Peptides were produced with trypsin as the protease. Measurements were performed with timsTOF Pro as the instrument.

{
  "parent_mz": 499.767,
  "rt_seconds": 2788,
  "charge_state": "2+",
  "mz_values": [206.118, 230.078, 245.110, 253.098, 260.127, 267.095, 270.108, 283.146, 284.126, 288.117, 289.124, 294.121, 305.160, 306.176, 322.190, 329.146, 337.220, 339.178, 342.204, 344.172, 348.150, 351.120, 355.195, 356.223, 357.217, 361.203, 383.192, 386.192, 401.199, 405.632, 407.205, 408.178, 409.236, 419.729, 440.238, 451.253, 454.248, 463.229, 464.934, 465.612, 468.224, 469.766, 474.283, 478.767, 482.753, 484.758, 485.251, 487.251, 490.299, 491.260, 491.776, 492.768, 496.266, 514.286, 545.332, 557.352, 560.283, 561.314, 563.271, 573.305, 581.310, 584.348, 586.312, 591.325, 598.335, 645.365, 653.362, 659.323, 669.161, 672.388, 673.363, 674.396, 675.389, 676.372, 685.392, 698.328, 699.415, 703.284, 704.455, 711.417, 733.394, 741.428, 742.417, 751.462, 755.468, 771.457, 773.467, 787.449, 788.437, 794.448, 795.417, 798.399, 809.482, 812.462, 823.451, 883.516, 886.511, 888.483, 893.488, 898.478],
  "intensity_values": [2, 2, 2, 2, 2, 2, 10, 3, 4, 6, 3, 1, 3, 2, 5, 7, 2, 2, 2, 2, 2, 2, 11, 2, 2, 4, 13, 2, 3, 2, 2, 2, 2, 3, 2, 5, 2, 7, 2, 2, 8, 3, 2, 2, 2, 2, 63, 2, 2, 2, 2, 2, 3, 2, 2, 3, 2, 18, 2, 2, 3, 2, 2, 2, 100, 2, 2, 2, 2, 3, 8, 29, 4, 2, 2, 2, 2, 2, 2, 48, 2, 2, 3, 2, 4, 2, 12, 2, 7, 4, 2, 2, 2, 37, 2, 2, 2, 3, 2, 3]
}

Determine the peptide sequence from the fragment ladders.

The neutral mass calculated from the precursor m/z 499.767 and charge 2+ is 997.519 Da.

Series: y; read from: C-terminus; start: water plus a proton (19.018):
y2 322.190: +303.172 = a gap, perhaps F + R
y3 485.251: +163.061 = Y
y4 598.335: +113.084 = L/I
y5 711.417: +113.082 = L/I
y6 812.462: +101.045 = T
y7 883.516: +71.054 = A
Taking the last y ion from MH+ leaves 115.01 = D

From a start of one proton (1.007), the b ions read from the N-terminal end:
b 288.117: +287.110 = a gap, perhaps T + W
b 401.199: +113.082 = L/I
b 514.286: +113.087 = L/I
Subtract the last b ion from the whole peptide (MH+, less water): 466.23 = a stretch that the mass alone does not identify

That gives DATLLY[303.172 Da]; these steps do not settle the rest. Mass does not tell L from I, so L stands for either.

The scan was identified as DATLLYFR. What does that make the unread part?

303.172 Da is FR, whose residues add up to 303.170.
The peptide's calculated mass is 997.523 Da.

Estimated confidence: 0.99
Identified fragments: y2 (322.190); y3 (485.251); y4 (598.335); y5 (711.417); y6 (812.462); y7 (883.516); b3 (288.117); b4 (401.199); b5 (514.286); y2-NH3 (305.160); y3-NH3 (468.224); y4-NH3 (581.310); y6-H2O (794.448); b3-H2O (270.108); b4-H2O (383.192); a3 (260.127); p-NH3^2 (491.260)